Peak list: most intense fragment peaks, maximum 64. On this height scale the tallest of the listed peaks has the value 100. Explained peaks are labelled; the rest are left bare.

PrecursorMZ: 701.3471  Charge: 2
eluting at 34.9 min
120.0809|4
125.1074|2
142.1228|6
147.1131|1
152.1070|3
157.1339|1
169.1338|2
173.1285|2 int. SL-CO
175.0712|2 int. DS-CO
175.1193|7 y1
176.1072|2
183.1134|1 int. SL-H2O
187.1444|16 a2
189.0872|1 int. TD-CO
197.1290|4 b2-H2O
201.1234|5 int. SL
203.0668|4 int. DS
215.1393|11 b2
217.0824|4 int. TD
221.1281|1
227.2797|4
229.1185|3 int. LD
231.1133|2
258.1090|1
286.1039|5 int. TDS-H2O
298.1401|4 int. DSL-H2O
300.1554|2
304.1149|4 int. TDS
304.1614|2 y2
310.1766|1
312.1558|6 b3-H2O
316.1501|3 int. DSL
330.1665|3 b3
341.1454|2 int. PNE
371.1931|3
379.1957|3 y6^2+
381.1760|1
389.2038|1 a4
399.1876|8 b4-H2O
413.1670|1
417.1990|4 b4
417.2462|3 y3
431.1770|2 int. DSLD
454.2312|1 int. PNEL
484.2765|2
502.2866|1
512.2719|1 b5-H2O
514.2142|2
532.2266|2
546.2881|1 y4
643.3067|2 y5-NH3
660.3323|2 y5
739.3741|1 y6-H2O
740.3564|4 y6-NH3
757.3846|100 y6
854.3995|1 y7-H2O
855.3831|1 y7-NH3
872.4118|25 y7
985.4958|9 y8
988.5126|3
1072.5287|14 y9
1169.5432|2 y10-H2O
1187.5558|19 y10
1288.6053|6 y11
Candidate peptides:
1) LTDSLDPNELER, high, 99%
Modifications: none; Formula: C58H96N16O24; Mass error: +0.9 ppm; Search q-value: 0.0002; Termini: one end was not made by the enzyme

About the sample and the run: Proteins were cut into peptides with trypsin. Acquired with HCD fragmentation.